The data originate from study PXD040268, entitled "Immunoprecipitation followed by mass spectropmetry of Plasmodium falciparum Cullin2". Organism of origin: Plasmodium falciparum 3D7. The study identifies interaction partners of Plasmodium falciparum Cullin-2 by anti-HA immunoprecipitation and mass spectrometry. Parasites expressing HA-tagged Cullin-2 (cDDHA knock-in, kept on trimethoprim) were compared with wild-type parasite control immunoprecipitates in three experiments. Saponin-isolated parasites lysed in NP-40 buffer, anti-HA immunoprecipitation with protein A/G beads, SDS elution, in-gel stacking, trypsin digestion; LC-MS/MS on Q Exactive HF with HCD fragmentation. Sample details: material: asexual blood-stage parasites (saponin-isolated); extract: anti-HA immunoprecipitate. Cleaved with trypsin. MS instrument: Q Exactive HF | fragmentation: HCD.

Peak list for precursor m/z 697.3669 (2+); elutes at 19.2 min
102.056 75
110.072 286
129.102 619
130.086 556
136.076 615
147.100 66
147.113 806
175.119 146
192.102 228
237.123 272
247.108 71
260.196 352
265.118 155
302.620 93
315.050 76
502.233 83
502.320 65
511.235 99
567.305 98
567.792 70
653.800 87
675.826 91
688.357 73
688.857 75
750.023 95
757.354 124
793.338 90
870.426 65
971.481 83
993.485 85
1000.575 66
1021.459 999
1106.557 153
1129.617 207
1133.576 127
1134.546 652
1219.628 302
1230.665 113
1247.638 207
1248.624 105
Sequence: YTEENRVEIIK
Chance of being right: 0.99
PTMs: none
Chemical formula: C61H100N16O21
Mass error: -4.0 ppm
Intensity explained: 76%
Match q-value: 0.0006
Protein match: Glideosome-associated connector (PF3D7_1361800, A0A5K1K8J3)
Residues: 1506-1516
Observed mass: 1392.719 Da
Fragment annotation: 1021.459: b8 | 147.113: y1 | 1134.546: b9 | 129.102: y1-H2O | 136.076: Y immonium | 130.086: y1-NH3 | 260.196: y2 | 1219.628: a10 | 237.123: a2 | 1247.638: b10 | 1129.617: y9 | 265.118: b2 | 1230.665: y10 | 511.235: b8++ | 793.338: b6 | 502.233: b8-H2O++ | 102.056: E immonium | 688.857: precursor-NH3++ | 688.357: precursor-H2O++ | 247.108: b2-H2O | 1000.575: y8 | 502.320: y4